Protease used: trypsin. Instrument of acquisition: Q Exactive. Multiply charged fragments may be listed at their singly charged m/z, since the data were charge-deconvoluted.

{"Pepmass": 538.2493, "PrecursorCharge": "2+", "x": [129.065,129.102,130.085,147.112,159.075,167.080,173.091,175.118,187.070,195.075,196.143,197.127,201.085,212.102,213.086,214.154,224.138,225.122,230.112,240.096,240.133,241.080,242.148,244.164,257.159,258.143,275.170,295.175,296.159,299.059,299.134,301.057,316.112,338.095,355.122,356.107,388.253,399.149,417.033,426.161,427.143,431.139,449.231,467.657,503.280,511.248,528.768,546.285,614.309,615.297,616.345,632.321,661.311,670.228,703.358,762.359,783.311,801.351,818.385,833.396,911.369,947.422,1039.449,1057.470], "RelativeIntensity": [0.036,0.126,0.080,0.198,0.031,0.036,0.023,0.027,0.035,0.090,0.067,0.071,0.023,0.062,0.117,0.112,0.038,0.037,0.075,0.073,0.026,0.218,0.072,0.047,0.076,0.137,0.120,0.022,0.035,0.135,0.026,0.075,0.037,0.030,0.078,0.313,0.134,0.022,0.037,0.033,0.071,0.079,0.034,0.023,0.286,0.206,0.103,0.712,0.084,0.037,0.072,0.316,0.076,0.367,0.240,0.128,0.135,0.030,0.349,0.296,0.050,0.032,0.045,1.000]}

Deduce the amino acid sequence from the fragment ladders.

Precursor m/z 538.2493 at 2+ works out to 1074.484 Da neutral mass.

Beginning at water plus a proton (19.018), read the y ions from the C-terminus:
y1 147.112: +128.094 = K
y2 275.170: +128.058 = Q
y3 388.253: +113.083 = L/I
y4 503.280: +115.027 = D
y5 632.321: +129.041 = E
y6 703.358: +71.037 = A
y7 818.385: +115.027 = D
y8 947.422: +129.037 = E
Remaining mass between the last y ion and MH+: 128.07 = Q

The spectrum is assigned to QEDAEDLQK, calculated mass 1074.483 Da. Telling L from I takes more than these masses.

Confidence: secure
Peaks accounted for:
- y1-H2O, 129.102
- y1-NH3, 130.085
- y1, 147.112
- DA-CO internal, 159.075
- AE-CO internal, 173.091
- DA internal, 187.070
- AE internal, 201.085
- LQ-CO internal, 214.154
- a2, 230.112
- b2-H2O, 240.096
- b2-NH3, 241.080
- LQ internal, 242.148
- y2-H2O, 257.159
- y2-NH3, 258.143
- y2, 275.170
- EDA internal, 316.112
- b3-H2O, 355.122
- b3-NH3, 356.107
- y3, 388.253
- b4-H2O, 426.161
- b4-NH3, 427.143
- DAED internal, 431.139
- y4, 503.280
- y5-H2O, 614.309
- y5-NH3, 615.297
- y5, 632.321
- b6-H2O, 670.228
- y6, 703.358
- b7-H2O, 783.311
- y7-NH3, 801.351
- y7, 818.385
- b8-H2O, 911.369
- y8, 947.422